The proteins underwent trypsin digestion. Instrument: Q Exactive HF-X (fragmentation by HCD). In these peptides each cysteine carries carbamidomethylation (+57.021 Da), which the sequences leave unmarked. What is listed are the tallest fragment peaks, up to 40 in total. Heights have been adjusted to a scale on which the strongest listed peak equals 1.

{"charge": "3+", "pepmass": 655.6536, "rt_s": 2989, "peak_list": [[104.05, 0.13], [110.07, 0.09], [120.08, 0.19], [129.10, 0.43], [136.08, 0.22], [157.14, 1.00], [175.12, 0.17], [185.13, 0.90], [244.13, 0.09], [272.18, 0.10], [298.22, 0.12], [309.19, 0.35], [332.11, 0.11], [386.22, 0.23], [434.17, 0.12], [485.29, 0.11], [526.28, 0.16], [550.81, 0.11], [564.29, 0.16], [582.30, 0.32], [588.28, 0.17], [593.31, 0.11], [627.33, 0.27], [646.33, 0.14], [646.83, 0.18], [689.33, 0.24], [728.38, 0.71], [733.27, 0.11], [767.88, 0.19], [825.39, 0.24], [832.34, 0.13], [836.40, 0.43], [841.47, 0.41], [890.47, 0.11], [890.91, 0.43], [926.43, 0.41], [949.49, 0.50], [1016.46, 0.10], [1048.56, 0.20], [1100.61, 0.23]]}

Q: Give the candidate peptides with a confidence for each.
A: IAMDYADHVIFTSDNPR (high, 99%)

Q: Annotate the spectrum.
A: 157.14 (a2+); 185.13 (b2+); 949.49 (y8+); 836.40 (y7+); 890.91 (y15++); 926.43 (y16++); 689.33 (y6+); 825.39 (y14++); 386.22 (y3+); 136.08 (imm(Y)); 1048.56 (y9+); 767.88 (y13++); 120.08 (imm(F)); 588.28 (y5+); 175.12 (y1+); 104.05 (imm(M)); 593.31 (y10++); 272.18 (y2+); 1016.46 (b9+); 110.07 (imm(H))

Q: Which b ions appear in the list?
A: b2 and b9.